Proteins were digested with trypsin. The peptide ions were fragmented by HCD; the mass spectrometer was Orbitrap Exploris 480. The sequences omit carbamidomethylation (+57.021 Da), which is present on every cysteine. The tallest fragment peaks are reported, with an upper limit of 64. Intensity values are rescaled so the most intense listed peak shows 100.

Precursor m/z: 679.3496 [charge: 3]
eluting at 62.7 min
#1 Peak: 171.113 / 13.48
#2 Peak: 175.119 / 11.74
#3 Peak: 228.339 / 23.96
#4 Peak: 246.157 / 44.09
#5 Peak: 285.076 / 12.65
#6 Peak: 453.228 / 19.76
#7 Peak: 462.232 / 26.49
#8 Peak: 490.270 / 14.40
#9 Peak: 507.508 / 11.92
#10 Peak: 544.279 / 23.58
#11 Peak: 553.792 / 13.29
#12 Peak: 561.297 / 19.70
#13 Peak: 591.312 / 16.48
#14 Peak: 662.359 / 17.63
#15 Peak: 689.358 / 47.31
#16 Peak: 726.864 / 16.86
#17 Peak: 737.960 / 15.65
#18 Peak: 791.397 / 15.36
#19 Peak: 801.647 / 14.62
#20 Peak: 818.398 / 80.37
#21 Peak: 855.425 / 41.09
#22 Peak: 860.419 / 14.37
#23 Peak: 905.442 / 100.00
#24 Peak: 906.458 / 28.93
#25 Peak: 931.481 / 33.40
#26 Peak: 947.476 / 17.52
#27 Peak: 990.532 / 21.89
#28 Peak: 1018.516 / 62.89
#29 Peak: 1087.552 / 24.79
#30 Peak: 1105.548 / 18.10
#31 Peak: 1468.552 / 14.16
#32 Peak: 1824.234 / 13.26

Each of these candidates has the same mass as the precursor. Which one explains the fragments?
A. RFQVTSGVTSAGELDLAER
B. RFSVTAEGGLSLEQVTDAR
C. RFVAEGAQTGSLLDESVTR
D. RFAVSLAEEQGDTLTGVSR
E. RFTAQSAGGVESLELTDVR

RFSVTAEGGLSLEQVTDAR, choice B.

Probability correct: 99%
Labelled peaks: 171.113 = int GL; 175.119 = y1; 246.157 = y2; 453.228 = b9++; 462.232 = y4; 490.270 = b4; 544.279 = y5-NH3; 561.297 = y5; 662.359 = b6; 689.358 = y6; 791.397 = b7; 818.398 = y7; 905.442 = b9; 931.481 = y8; 990.532 = a10; 1018.516 = b10; 1087.552 = b11-H2O; 1105.548 = b11